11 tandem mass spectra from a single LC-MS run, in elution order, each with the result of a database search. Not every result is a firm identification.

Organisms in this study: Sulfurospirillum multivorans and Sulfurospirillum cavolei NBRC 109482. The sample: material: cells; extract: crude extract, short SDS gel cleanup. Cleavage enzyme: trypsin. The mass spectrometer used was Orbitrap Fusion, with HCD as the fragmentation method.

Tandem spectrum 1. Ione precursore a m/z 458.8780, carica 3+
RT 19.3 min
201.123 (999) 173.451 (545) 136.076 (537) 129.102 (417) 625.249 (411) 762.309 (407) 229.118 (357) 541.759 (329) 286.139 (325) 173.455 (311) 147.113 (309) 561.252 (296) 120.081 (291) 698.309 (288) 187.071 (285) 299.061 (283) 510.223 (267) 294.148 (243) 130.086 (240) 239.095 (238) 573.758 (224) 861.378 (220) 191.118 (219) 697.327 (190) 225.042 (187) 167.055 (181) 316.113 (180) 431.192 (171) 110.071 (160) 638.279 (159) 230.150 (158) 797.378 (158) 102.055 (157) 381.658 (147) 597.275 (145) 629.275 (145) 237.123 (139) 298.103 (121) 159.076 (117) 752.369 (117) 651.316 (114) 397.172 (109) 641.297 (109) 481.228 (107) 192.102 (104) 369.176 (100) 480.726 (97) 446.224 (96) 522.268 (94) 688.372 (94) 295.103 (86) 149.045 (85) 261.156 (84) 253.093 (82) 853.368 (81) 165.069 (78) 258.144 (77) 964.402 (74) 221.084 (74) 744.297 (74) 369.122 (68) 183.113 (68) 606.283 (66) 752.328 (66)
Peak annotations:
147.113,y1 +K
294.148,y2 +M[+15.9949]
510.223,y4 +SE
625.249,y5 +N[+0.9840]
762.309,y6 +H
381.658,y6²⁺
861.378,y7 +V
431.192,y7²⁺
480.726,y8²⁺ +V
573.758,y10²⁺ +GE
638.279,y11²⁺ +E
229.118,b2 +VE
286.139,b3 +G
129.102,y1-H2O
130.086,y1-NH3
230.150,y2-CH4SO
446.224,y4-CH4SO
561.252,y5-CH4SO
698.309,y6-CH4SO
744.297,y6-H2O
797.378,y7-CH4SO
541.759,y10-CH4SO²⁺
606.283,y11-CH4SO²⁺
629.275,y11-H2O²⁺
397.172,b4-H2O
201.123,a2
258.144,a3
159.076,EG-CO internal
187.071,EG internal
253.093,HN[+0.9840] internal
298.103,EGE-H2O internal
316.113,EGE internal
102.055,immonium E
110.071,immonium H
481.228,y8²⁺ isotope
Proposed sequence: VEGEVVHN[+0.9840]SEM[+15.9949]K, probability 0.99
Mods: deamidation on N8 and oxidation on M11
Protein: Hydrogenase-4 component F, membrane-subunit (hyfF, A0AA86AQ66)
Organism: Sulfurospirillum multivorans
Precursor neutral mass: 1373.612 Da

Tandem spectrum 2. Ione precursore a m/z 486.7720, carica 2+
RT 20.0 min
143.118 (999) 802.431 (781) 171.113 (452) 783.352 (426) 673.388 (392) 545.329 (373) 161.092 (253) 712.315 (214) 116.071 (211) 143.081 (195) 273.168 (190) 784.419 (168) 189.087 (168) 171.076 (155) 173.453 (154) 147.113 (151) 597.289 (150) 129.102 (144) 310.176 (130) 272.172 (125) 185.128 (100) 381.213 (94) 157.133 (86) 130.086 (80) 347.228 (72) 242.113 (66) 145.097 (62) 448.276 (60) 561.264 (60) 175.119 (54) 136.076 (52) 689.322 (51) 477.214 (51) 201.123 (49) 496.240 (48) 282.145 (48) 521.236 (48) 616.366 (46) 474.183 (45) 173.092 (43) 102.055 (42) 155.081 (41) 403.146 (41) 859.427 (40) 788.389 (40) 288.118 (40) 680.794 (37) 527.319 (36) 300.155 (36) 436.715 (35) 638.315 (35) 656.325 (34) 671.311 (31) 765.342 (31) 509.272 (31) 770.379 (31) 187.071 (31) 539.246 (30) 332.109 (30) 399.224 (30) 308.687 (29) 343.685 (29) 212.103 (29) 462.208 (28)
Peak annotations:
147.113,y1 +K
347.228,y3 +TV
448.276,y4 +T
545.329,y5 +P
273.168,y5²⁺
616.366,y6 +A
308.687,y6²⁺
673.388,y7 +G
802.431,y8 +E
171.113,b2 +AV
300.155,b3 +E
129.102,y1-H2O
130.086,y1-NH3
527.319,y5-H2O
784.419,y8-H2O
282.145,b3-H2O
143.118,a2
187.071,EG internal
201.123,TV internal
399.224,PTTV internal
102.055,immonium E
Proposed sequence: AVEGAPTTVK, probability 0.99
Mods: none
Protein: Large ribosomal subunit protein bL12 (rplL, A0AA86DYU0)
Organism: Sulfurospirillum multivorans
Precursor neutral mass: 971.529 Da

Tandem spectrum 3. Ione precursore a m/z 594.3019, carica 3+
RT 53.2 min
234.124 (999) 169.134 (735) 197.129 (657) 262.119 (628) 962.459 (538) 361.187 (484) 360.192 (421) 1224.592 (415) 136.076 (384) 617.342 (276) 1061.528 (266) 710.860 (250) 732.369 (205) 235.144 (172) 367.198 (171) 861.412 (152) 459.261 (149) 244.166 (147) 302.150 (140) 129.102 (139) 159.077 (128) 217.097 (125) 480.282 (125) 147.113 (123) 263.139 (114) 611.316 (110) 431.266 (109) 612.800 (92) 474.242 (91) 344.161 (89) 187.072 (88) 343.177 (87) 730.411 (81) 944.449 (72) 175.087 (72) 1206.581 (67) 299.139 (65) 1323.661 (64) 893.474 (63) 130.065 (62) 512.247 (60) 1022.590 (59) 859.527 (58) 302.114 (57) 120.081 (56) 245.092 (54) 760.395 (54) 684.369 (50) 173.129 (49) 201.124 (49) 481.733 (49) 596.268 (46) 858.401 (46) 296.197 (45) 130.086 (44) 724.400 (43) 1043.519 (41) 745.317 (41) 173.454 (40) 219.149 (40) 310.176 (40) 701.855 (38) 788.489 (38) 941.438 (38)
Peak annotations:
147.113,y1 +K
788.489,y7
859.527,y8 +A
1022.590,y9 +Y
187.072,b2 +N[+0.9840]A
129.102,y1-H2O
130.086,y1-NH3
159.077,a2
136.076,immonium Y
Proposed sequence: N[+0.9840]AADVDTAYAEALTVKK, probability 0.70; or none of these, probability 0.30
Precursor neutral mass: 1779.884 Da

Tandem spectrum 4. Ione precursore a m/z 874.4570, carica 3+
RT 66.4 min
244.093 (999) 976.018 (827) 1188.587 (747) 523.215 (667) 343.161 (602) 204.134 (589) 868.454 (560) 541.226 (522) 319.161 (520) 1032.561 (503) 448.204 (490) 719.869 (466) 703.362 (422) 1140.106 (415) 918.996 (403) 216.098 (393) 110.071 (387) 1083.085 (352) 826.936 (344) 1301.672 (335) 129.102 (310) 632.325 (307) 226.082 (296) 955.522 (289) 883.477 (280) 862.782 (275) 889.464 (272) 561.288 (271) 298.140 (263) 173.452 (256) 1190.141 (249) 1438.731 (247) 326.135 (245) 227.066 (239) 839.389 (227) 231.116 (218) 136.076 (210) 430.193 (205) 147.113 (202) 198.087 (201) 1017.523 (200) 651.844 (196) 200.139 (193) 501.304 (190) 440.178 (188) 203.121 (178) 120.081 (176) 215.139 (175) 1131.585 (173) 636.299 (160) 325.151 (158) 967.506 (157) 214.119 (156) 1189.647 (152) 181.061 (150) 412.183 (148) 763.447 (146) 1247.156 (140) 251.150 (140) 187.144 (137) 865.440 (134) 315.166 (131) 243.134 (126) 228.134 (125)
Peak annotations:
147.113,y1 +K
204.134,y2 +G
319.161,y3 +N[+0.9840]
448.204,y4 +E
561.288,y5 +I
632.325,y6 +A
703.362,y7 +A
889.464,y9 +SV
1017.523,y11 +GA
1188.587,y13 +GN
1301.672,y14 +L
1438.731,y15 +H
719.869,y15²⁺
826.936,y17²⁺ +TL
883.477,y18²⁺ +I
918.996,y19²⁺ +A
976.018,y20²⁺ +N
1032.561,y21²⁺ +L
1083.085,y22²⁺ +T
1140.106,y23²⁺ +N
1189.647,y24²⁺ +V
1247.156,y25²⁺ +D
244.093,b2 +QD
343.161,b3 +V
129.102,y1-H2O
430.193,y4-H2O
967.506,y20-NH3²⁺
226.082,b2-H2O
227.066,b2-NH3
325.151,b3-H2O
326.135,b3-NH3
440.178,b4-NH3
541.226,b5-NH3
839.389,b8-NH3
651.844,b12-H2O²⁺
216.098,a2
315.166,a3
868.454,precursor-H2O³⁺
187.144,TL-CO internal
200.139,LN-CO internal
214.119,VN internal
215.139,TL internal
228.134,LN internal
243.134,IE internal
251.150,LH internal
110.071,immonium H
1190.141,y24²⁺ isotope
Proposed sequence: QDVNTLNAITLHLGNGASVAAIEN[+0.9840]GK, probability 0.99
Mods: deamidation on N24
Protein: Acetate kinase (ackA, A0AA86ALM5)
Organism: Sulfurospirillum multivorans
Precursor neutral mass: 2620.349 Da

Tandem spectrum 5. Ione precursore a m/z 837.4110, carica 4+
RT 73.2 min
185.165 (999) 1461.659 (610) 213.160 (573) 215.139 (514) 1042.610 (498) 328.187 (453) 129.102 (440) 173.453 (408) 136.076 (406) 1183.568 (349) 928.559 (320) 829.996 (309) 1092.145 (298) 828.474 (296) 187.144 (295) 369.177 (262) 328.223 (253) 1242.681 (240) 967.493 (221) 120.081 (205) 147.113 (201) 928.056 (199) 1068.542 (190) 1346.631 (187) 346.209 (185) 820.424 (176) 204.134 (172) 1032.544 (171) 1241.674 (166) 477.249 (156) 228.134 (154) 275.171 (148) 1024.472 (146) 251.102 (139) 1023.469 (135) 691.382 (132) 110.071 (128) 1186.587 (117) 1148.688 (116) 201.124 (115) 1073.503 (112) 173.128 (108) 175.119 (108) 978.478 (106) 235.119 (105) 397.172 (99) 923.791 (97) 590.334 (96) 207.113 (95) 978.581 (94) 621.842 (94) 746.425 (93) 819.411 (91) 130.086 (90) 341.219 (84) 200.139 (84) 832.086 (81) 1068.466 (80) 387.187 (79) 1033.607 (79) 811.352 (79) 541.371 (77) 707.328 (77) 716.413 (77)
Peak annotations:
147.113,y1 +K
1068.466,y9
923.791,y25³⁺
129.102,y1-H2O
130.086,y1-NH3
707.328,y12-H2O²⁺
397.172,b4-H2O
110.071,immonium H
136.076,immonium Y
Proposed sequence: EN[+0.9840]GIYGNNIIISHGLGVYSLYGHC[+57.0215]SSYMVK, probability 0.25; or ENGIYGNNIIISHGLGVYSLYGHC[+57.0215]SSYMVK selected as M+1, probability 0.25; or GEFLAHGGGDC[+57.0215]EDYVITKFYTLRDLGVDAK, probability 0.15; or none of these, probability 0.35
Precursor neutral mass: 3345.615 Da

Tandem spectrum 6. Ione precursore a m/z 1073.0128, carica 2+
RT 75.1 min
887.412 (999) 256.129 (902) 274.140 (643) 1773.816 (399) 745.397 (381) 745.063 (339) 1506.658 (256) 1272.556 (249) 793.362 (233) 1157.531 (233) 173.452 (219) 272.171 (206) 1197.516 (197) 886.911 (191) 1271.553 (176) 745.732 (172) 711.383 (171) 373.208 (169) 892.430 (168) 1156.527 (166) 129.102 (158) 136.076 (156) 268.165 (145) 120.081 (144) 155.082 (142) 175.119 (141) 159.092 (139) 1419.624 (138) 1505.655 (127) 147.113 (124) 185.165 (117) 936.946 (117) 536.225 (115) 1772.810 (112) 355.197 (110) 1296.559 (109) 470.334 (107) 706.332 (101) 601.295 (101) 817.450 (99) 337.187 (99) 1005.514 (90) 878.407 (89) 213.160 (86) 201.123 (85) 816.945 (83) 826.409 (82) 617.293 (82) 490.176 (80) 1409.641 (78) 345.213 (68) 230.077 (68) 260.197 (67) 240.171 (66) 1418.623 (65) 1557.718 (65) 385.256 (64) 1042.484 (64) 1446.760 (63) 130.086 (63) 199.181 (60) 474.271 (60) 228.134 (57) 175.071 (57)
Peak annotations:
175.119,y1 +R
272.171,y2 +P
385.256,y3 +L
711.383,y5 +YY
826.409,y6 +D
1042.484,y8 +TD
1156.527,y9 +N
1271.553,y10 +N[+0.9840]
1418.623,y11 +F
1505.655,y12 +S
1772.810,y15 +PGI
886.911,y15²⁺
175.071,b2 +SS
274.140,b3 +V
373.208,b4 +V
256.129,b3-H2O
355.197,b4-H2O
345.213,a4
268.165,PGI internal
617.293,PGISFN[+0.9840] internal
120.081,immonium F
136.076,immonium Y
1157.531,y9 isotope
1272.556,y10 isotope
Proposed sequence: SSVVPGISFN[+0.9840]NTDDYYLPR, probability 0.98
Mods: deamidation on N10
Protein: Outer membrane protein assembly factor BamA (SMUL_0310, A0AA86E1C2)
Organism: Sulfurospirillum multivorans
Precursor neutral mass: 2144.011 Da

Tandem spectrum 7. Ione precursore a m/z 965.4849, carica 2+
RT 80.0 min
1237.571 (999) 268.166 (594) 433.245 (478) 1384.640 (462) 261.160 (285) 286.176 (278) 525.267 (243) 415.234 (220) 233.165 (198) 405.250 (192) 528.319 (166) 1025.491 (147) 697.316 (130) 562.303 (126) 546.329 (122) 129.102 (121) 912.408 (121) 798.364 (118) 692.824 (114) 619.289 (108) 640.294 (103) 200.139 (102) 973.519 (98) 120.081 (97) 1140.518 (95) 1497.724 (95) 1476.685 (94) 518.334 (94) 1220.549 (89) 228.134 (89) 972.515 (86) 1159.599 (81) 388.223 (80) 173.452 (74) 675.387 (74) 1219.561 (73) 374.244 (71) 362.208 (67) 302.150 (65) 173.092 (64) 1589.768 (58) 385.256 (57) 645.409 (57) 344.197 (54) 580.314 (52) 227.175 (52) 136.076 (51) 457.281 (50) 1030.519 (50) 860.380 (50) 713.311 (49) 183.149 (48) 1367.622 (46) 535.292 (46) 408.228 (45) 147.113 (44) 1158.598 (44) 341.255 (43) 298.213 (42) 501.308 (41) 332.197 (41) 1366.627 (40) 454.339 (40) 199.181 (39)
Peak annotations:
147.113,y1 +K
525.267,y4 +NTY
640.294,y5 +N[+0.9840]
697.316,y6 +G
798.364,y7 +T
912.408,y8 +N
1025.491,y9 +L
1140.518,y10 +D
1237.571,y11 +P
619.289,y11²⁺
1384.640,y12 +F
692.824,y12²⁺
1497.724,y13 +I
173.092,b2 +AT
286.176,b3 +I
433.245,b4 +F
546.329,b5 +I
129.102,y1-H2O
1219.561,y11-H2O
1220.549,y11-NH3
1366.627,y12-H2O
1367.622,y12-NH3
268.166,b3-H2O
415.234,b4-H2O
528.319,b5-H2O
675.387,b6-H2O
405.250,a4
518.334,a5
200.139,LN-CO internal
228.134,LN internal
233.165,IF-CO internal
261.160,IF internal
344.197,TIF-H2O internal
362.208,TIF internal
374.244,IFI internal
408.228,FIF internal
120.081,immonium F
136.076,immonium Y
Proposed sequence: ATIFIFPDLNTGN[+0.9840]NTYK, probability 0.98
Mods: deamidation on N13
Protein: Phosphate acetyltransferase (pta, A0AA86DY27)
Organism: Sulfurospirillum multivorans
Precursor neutral mass: 1928.955 Da

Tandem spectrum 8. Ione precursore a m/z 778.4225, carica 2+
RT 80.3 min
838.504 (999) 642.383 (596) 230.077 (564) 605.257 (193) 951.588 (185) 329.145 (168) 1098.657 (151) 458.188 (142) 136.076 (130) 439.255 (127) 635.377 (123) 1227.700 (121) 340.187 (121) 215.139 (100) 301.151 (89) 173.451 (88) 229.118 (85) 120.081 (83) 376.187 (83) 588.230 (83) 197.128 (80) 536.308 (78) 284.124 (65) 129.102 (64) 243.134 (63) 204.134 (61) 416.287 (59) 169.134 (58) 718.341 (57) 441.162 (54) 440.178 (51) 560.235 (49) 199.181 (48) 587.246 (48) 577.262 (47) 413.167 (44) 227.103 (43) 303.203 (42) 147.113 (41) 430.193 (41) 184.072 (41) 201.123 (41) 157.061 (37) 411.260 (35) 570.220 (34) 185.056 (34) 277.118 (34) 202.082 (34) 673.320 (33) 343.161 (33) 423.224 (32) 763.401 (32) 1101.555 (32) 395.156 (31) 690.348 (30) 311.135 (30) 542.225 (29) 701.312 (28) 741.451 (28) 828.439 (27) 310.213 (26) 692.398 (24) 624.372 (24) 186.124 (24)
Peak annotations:
147.113,y1 +K
204.134,y2 +G
303.203,y3 +V
416.287,y4 +L
642.383,y6 +PE
741.451,y7 +V
838.504,y8 +P
951.588,y9 +I
1098.657,y10 +F
1227.700,y11 +E
230.077,b2 +NN[+0.9840]
329.145,b3 +V
458.188,b4 +E
605.257,b5 +F
718.341,b6 +I
129.102,y1-H2O
186.124,y2-H2O
624.372,y6-H2O
311.135,b3-H2O
440.178,b4-H2O
441.162,b4-NH3
587.246,b5-H2O
588.230,b5-NH3
701.312,b6-NH3
202.082,a2
301.151,a3
430.193,a4
577.262,a5
690.348,a6
169.134,PV-CO internal
197.128,PV internal
201.123,VE-CO internal
215.139,EL-CO internal
227.103,PE internal
229.118,VE internal
243.134,EL internal
277.118,EF internal
310.213,IPV internal
340.187,PEL internal
376.187,VEF internal
423.224,PVPE internal
439.255,VPEL internal
536.308,PVPEL internal
635.377,PVPELV internal
120.081,immonium F
Proposed sequence: NN[+0.9840]VEFIPVPELVGK, probability 0.85; or N[+0.9840]NVEFIPVPELVGK, probability 0.15
Same sequence; the site is what is uncertain.
Mods: deamidation on N2
Protein: Aldehyde ferredoxin oxidoreductase (aor, A0AA86AMM1)
Organism: Sulfurospirillum multivorans
Precursor neutral mass: 1554.830 Da

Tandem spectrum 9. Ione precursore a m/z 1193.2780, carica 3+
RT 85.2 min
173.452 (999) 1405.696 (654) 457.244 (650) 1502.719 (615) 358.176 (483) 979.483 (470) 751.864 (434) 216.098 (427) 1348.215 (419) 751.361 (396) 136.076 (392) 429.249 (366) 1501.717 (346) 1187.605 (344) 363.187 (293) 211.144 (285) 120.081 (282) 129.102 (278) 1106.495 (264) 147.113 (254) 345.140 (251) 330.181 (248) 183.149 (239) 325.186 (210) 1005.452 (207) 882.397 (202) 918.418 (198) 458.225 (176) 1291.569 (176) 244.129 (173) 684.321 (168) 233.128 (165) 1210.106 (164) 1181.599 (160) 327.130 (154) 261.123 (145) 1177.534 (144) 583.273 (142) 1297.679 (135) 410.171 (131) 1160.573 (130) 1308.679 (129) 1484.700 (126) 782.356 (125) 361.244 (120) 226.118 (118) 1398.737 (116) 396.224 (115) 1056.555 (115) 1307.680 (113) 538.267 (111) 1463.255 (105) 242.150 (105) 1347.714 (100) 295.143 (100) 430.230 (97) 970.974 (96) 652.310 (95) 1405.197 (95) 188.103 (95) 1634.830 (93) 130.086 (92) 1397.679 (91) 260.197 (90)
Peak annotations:
147.113,y1 +K
260.197,y2 +I
361.244,y3 +T
1307.680,y12
1347.714,y25²⁺
295.143,b2 +FF
410.171,b3 +D
538.267,b4 +K
652.310,b5 +N
882.397,b7 +ET
129.102,y1-H2O
130.086,y1-NH3
261.123,b4-NH3²⁺
120.081,immonium F
1308.679,y12 isotope
1348.215,y25²⁺ isotope
Proposed sequence: FFDKNETPSTIDVIFVTADKGLC[+57.0215]GGFNIQTIK selected as M+2, probability 0.80; or FFDKNETPSTIDVIFVTADKGLC[+57.0215]GGFN[+0.9840]IQTIK selected as M+1, probability 0.05; or none of these, probability 0.15
A deamidated peptide is hard to tell from a heavier isotope of the unmodified one.
Protein: ATP synthase gamma chain (atpG, A0AA86DZ01)
Organism: Sulfurospirillum multivorans
Precursor neutral mass: 3576.812 Da (M+2 peak)

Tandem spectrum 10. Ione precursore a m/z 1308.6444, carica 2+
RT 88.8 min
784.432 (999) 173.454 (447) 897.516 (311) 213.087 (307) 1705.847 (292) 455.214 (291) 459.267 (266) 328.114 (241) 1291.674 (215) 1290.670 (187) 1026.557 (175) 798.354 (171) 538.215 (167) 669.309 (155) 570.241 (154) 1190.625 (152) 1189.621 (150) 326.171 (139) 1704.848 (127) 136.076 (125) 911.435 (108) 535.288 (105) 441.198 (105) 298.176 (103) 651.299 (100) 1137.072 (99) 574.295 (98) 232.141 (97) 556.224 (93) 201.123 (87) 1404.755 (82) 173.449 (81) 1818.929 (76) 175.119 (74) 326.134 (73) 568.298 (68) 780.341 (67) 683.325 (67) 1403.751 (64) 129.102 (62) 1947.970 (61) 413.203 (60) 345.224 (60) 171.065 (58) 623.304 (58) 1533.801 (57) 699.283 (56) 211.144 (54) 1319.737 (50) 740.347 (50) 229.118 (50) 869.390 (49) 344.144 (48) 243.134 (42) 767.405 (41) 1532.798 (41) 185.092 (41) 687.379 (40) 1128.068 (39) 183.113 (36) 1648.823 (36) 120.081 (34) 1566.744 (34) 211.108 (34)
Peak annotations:
175.119,y1 +R
232.141,y2 +G
345.224,y3 +L
459.267,y4 +N
574.295,y5 +D
687.379,y6 +L
784.432,y7 +P
897.516,y8 +L
1026.557,y9 +E
1189.621,y10 +Y
1290.670,y11 +T
1403.751,y12 +L
1532.798,y13 +E
1704.848,y15 +GD
229.118,b2 +EV
344.144,b3 +D
441.198,b4 +P
556.224,b5 +D
669.309,b6 +I
798.354,b7 +E
911.435,b8 +I
767.405,y7-NH3
1128.068,y20-NH3²⁺
211.108,b2-H2O
326.134,b3-H2O
538.215,b5-H2O
651.299,b6-H2O
780.341,b7-H2O
201.123,a2
413.203,a4
185.092,DP-CO internal
211.144,LP internal
213.087,DP internal
243.134,IE internal
326.171,PDI internal
328.114,DPD internal
455.214,PDIE internal
568.298,PDIEI internal
136.076,immonium Y
1190.625,y10 isotope
1291.674,y11 isotope
1404.755,y12 isotope
1533.801,y13 isotope
1705.847,y15 isotope
Proposed sequence: EVDPDIEIGDELTYELPLDNLGR selected as M+1, probability 0.99
Mods: none
Protein: Transcription termination/antitermination protein NusA (nusA, A0AA86DXB4)
Organism: Sulfurospirillum multivorans
Precursor neutral mass: 2615.274 Da (M+1 peak)

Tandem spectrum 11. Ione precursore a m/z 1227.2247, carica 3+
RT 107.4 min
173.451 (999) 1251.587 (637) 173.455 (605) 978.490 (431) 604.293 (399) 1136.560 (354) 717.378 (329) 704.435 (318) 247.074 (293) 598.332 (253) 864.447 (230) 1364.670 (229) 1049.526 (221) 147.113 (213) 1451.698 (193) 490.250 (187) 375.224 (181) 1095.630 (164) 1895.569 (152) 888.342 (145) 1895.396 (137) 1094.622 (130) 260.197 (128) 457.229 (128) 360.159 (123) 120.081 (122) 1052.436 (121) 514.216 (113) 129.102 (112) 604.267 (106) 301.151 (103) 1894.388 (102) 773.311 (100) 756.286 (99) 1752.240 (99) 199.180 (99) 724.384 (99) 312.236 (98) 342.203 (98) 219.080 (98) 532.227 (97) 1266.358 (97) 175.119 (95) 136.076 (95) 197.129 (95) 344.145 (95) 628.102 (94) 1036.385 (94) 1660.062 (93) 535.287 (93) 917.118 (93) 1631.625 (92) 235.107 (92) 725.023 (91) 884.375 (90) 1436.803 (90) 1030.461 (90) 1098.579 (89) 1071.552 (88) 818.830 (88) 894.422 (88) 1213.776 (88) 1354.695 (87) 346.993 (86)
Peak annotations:
147.113,y1 +K
260.197,y2 +L
375.224,y3 +D
490.250,y4 +D
604.293,y5 +N
717.378,y6 +L
864.447,y7 +F
978.490,y8 +N
1049.526,y9 +A
1136.560,y10 +S
1251.587,y11 +D
1364.670,y12 +L
1451.698,y13 +S
129.102,y1-H2O
342.203,LLD internal
344.145,DDL internal
457.229,LLDD internal
120.081,immonium F
Proposed sequence: DM[+15.9949]IDNTTNFEDDLELLDDTSLDSANFLNDDLK selected as M+2, probability 0.80; or DM[+15.9949]IDN[+0.9840]TTNFEDDLELLDDTSLDSANFLNDDLK selected as M+1, probability 0.05; or DM[+15.9949]IDNTTN[+0.9840]FEDDLELLDDTSLDSANFLNDDLK selected as M+1, probability 0.05
A deamidated peptide is hard to tell from a heavier isotope of the unmodified one.
Protein: Thioesterase (SMUL_1927, A0AA86E2X2)
Organism: Sulfurospirillum multivorans
Precursor neutral mass: 3678.652 Da (M+2 peak)